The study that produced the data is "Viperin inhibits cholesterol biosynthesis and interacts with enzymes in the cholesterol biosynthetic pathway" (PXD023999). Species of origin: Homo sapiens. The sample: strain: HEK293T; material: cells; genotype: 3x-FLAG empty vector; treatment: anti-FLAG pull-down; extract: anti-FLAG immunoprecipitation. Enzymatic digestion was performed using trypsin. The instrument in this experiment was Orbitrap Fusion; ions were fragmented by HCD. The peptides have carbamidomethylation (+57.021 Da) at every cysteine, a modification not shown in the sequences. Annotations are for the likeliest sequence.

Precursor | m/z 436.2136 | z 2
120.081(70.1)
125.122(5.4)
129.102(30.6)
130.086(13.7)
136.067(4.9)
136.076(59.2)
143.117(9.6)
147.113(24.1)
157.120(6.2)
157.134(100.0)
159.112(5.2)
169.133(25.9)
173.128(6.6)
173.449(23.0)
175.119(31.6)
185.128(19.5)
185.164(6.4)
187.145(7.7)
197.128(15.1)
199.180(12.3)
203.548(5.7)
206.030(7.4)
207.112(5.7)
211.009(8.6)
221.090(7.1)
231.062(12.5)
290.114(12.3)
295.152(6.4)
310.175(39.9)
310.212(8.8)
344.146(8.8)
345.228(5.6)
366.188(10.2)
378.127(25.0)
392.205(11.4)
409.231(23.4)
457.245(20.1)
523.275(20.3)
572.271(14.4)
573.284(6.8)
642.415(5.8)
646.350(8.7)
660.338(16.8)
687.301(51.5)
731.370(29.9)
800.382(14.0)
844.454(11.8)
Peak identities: 147.113 -> y1 +K, 310.175 -> y2 +Y, 457.245 -> y3 +F, 572.271 -> y4 +D, 687.301 -> y5 +D, 800.382 -> y6 +L, 185.128 -> b2 +AL, 129.102 -> y1-H2O, 130.086 -> y1-NH3, 157.134 -> a2, 231.062 -> internal DD, 344.146 -> internal LDD, 378.127 -> internal DDF, 120.081 -> imm. F, 136.076 -> imm. Y
Top hit: ALDDFYK (near certain, 99%)
PTMs: none; Monoisotopic mass: 870.4123 Da; Precursor error: +0.4 ppm; Matched intensity: 57%; Bond coverage: 6 of 6; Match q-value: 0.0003; From protein: Protein pelota homolog (PELO, Q9BRX2); Location: 277-283; Order not shown by the fragments: none